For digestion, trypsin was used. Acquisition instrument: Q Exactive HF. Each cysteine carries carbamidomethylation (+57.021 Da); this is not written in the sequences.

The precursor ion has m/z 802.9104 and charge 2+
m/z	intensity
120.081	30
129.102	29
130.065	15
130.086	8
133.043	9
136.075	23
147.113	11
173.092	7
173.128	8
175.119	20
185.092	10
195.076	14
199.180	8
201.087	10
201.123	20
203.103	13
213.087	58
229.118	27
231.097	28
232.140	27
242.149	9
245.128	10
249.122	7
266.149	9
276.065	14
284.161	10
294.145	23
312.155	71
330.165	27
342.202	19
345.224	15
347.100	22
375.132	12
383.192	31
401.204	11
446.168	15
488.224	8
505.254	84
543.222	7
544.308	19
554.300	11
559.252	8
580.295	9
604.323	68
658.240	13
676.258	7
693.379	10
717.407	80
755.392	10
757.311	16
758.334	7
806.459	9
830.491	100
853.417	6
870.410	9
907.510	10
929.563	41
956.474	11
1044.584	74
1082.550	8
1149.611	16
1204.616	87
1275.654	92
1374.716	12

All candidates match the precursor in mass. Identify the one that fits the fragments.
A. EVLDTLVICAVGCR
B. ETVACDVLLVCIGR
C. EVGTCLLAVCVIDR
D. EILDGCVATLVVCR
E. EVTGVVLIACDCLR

ETVACDVLLVCIGR, option B.

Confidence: 0.99
Marked peaks:
  175.12 y1
  232.14 y2
  345.22 y3
  505.25 y4
  604.32 y5
  717.41 y6
  830.49 y7
  929.56 y8
  1044.58 y9
  1204.62 y10
  1275.65 y11
  1374.72 y12
  231.10 b2
  330.17 b3
  401.20 b4
  676.26 b6
  488.22 y4-NH3
  213.09 b2-H2O
  312.16 b3-H2O
  383.19 b4-H2O
  543.22 b5-H2O
  757.31 b7-H2O
  870.41 b8-H2O
  1082.55 b10-H2O
  203.10 a2
  173.13 internal TV-CO
  201.12 internal TV
  276.07 internal CD
  347.10 internal ACD
  375.13 internal CDV
  446.17 internal VACD
  133.04 imm C(cam)